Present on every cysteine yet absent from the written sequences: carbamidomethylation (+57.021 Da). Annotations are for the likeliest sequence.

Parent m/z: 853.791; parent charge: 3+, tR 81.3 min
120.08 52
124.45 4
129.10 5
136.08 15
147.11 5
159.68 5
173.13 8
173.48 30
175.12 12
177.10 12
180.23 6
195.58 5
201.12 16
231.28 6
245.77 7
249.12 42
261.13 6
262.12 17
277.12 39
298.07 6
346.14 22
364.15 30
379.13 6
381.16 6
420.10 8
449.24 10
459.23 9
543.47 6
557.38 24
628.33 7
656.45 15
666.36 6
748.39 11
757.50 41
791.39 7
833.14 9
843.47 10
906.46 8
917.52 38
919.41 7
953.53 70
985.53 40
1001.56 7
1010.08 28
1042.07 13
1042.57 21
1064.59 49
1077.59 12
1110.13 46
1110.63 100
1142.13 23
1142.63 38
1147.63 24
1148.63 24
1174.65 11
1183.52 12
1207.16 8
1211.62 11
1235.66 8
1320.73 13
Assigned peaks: 120.08 -> imm. F, 173.13 -> internal SI-28, 175.12 -> y1, 201.12 -> internal SI, 249.12 -> a2, 261.13 -> internal IM(ox), 277.12 -> b2, 346.14 -> b3-18, 364.15 -> b3, 459.23 -> b4-18, 557.38 -> y5, 656.45 -> y6, 666.36 -> b12-17^2, 748.39 -> b13^2, 757.50 -> y7, 843.47 -> b7, 917.52 -> y8, 953.53 -> y17-64^2, 985.53 -> y17^2, 1010.08 -> y18-64^2, 1042.07 -> y18^2, 1042.57 -> y18^2 13C, 1064.59 -> y9, 1077.59 -> b9, 1110.13 -> y20-64^2, 1110.63 -> y20-64^2 13C, 1142.13 -> y20^2, 1142.63 -> y20^2 13C, 1147.63 -> y10-64, 1148.63 -> b10, 1211.62 -> y10, 1235.66 -> b11
Potential peptides:
1. FESILPRPHASIM(ox)FCTVGVLLR	99%
PTMs: oxidation on M13
Chemical formula: C116H187N31O30S2
Monoisotopic mass: 2558.3502 Da
Share of listed intensity explained: 78%
Cleavages seen: 15 of 21
Protein: ATP-dependent RNA helicase A (DHX9, Q08211)
Protein positions: 475-496
Protein's organism: Homo sapiens

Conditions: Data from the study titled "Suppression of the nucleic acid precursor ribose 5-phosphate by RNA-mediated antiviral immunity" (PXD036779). Material from Homo sapiens was analysed. Recorded for this sample: strain: HEK293 (PKR suppressed); material: cells; time: 48 h after transfection; extract: GFP-Trap pull-down, tryptic digest. Protein cleavage by trypsin. Instrument = Orbitrap Fusion.